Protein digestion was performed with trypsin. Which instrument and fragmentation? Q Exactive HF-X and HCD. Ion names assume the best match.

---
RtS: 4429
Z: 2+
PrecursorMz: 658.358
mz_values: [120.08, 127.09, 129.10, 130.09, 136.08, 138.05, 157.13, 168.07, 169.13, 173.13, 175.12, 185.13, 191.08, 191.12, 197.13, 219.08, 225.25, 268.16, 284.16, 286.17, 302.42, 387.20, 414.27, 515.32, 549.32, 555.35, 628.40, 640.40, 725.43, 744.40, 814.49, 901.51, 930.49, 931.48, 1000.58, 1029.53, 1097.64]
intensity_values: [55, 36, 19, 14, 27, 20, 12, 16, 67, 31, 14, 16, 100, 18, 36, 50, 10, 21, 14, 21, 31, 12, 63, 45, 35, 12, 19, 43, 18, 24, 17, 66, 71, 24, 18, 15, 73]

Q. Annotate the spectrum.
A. 414.27 y4 | 515.32 y5 +T | 628.40 y6 +I | 814.49 y7 +W | 901.51 y8 +S | 1000.58 y9 +V | 1097.64 y10 +P | 549.32 y10²⁺ | 219.08 b2 +M(ox)A | 129.10 y1-H2O | 130.09 y1-NH3 | 191.08 a2 | 169.13 internal-PV-CO | 197.13 internal-PV | 268.16 internal-APV | 284.16 internal-PVS | 387.20 internal-SWI

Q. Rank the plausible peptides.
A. M(ox)APVSWITPGLK (0.99)